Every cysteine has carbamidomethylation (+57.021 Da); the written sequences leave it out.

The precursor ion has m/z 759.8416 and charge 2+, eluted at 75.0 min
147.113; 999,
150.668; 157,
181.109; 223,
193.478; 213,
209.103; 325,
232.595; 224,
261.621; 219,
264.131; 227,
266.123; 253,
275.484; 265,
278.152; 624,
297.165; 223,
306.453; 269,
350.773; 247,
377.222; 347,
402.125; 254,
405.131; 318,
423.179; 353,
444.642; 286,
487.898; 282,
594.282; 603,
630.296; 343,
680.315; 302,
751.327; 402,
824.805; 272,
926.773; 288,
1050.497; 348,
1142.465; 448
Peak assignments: 147.113 y1, 278.152 y2, 594.282 y10^2, 1142.465 b10, 751.327 precursor-NH3^2, 1050.497 y9, 377.222 y3, 209.103 int. AH, 680.315 y6, 266.123 int. HQ, 181.109 int. AH-CO
Rank 1: EMAHQELGMDVMK
How sure: confident, 99%
Calculated mass: 1517.6677 Da; Mass error: +0.7 ppm; Matched intensity: 52%; Bonds covered: 6 of 12; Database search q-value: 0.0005; Source protein: Translation initiation factor IF-3 (infC, Q6MMK9); Protein positions: 102-114; Organism: Bdellovibrio bacteriovorus; Measured neutral mass: 1517.669 Da; Residues the ladder does not order: E1-A3, Q5-L7, G8-D10

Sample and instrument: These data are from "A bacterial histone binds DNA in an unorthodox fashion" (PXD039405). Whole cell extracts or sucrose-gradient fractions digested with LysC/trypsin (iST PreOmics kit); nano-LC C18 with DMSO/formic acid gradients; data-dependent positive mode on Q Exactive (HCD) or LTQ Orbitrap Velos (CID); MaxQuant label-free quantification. Sample details: organism: Bdellovibrio bacteriovorus; material: cells; extract: whole cell extract; method: Q Exactive, HCD, 120 min gradient. Proteolytic enzyme: trypsin. How were the ions fragmented? By HCD.